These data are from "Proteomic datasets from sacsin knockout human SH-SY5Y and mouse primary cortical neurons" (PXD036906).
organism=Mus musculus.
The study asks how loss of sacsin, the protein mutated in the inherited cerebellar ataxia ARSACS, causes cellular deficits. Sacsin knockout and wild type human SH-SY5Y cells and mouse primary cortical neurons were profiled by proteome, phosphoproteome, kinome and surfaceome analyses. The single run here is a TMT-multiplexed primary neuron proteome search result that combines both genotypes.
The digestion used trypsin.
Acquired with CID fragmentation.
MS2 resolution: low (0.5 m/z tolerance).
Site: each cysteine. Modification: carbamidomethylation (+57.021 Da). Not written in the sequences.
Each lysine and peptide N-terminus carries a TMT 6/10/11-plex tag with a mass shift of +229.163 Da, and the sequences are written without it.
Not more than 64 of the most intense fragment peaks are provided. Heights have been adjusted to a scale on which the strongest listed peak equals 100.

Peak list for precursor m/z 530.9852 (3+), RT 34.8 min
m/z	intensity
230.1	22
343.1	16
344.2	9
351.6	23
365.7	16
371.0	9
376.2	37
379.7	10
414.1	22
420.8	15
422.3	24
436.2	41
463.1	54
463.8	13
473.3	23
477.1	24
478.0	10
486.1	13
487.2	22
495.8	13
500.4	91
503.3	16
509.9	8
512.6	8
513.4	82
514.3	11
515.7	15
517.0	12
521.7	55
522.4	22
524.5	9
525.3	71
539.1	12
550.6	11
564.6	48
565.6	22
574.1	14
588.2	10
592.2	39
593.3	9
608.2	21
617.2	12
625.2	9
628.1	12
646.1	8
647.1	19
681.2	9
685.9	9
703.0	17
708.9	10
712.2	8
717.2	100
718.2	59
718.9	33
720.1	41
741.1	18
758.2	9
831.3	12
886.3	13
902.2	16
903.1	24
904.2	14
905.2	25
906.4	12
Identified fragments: b6++ (500.4), y2 (463.1), b7++ (564.6), b5++ (436.2), y4 (720.1), y3 (592.2), y1 (376.2), b8++ (608.2), a3 (617.2), b4++ (379.7), b4 (758.2), y3 13C (593.3)
Ranking:
#1 RVCLIQESK 0.99
Modifications: only the fixed ones
Monoisotopic mass: 1589.9329 Da
Taxon: Mus musculus
Order taken from the database: R1-L4